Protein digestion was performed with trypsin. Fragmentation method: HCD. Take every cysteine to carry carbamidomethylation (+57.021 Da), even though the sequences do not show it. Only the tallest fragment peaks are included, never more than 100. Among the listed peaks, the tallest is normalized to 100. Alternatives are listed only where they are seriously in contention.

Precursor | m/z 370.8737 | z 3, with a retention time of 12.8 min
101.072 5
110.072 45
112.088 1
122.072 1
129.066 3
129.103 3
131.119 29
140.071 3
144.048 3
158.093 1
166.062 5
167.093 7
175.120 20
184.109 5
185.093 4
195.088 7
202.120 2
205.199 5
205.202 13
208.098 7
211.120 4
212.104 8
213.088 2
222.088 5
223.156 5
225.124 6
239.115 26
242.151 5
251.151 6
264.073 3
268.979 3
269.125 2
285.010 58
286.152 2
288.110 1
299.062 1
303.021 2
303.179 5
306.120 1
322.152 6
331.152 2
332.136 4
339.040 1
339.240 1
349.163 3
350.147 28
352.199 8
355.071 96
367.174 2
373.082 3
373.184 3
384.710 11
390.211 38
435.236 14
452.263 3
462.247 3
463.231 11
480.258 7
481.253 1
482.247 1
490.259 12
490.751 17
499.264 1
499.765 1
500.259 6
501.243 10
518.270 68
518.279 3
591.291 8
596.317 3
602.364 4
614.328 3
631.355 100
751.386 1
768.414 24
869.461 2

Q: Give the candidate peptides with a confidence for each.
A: LQTHLQSQR
How sure: 0.99

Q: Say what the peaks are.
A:
imm Q 101.07
imm H 110.07
imm R-NH3 112.09
y_1-NH3 158.09
y_1 175.12
internal-TH-CO 211.12
internal-HL-CO 223.16
b_2-NH3 225.12
internal-TH 239.12
b_2 242.15
internal-HL 251.15
y_2-NH3 286.15
y_2 303.18
internal-QTH-H2O 349.16
b_6-H2O²⁺ 352.20
internal-QTH 367.17
y_3-NH3 373.18
y_6²⁺ 384.71
y_3 390.21
y_7²⁺ 435.24
a_4 452.26
b_4-H2O 462.25
b_4-NH3 463.23
b_4 480.26
y_8-H2O²⁺ 490.26
y_8-NH3²⁺ 490.75
y_8²⁺ 499.26
y_8²⁺ M+1 499.77
y_4-H2O 500.26
y_4-NH3 501.24
y_4 518.27
y_5-NH3 614.33
y_5 631.36
y_6-NH3 751.39
y_6 768.41
y_7 869.46

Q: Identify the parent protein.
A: Peregrin (BRPF1, P55201), residues 560 to 568.

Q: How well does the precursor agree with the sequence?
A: Calculated m/z: 370.8720; error: +4.6 ppm.